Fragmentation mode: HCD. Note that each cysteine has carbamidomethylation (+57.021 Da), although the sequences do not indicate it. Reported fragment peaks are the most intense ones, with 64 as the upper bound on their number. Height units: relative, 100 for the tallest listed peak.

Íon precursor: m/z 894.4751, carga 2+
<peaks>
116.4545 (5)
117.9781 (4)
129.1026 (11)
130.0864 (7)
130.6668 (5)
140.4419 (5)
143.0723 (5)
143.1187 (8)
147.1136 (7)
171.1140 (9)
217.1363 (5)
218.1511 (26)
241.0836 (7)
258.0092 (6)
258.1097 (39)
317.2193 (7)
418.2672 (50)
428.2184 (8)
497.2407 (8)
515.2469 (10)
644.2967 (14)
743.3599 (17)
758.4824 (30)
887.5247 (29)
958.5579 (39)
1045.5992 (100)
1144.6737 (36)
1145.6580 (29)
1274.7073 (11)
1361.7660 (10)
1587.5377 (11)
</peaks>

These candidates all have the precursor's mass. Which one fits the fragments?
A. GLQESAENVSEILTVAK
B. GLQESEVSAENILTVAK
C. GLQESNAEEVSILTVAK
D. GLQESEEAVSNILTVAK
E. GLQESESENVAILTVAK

Option B. Matching the b and y ions to the spectrum gives 7 for A, 14 for B, 7 for C, 10 for D and 9 for E.

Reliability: high
Marked peaks:
mz,ion
147.1136,y1
218.1511,y2
317.2193,y3
418.2672,y4
758.4824,y7
887.5247,y8
958.5579,y9
1045.5992,y10
1144.6737,y11
171.1140,b2
428.2184,b4
515.2469,b5
644.2967,b6
743.3599,b7
129.1026,y1-H2O
130.0864,y1-NH3
497.2407,b5-H2O
143.1187,a2
258.1097,int. QE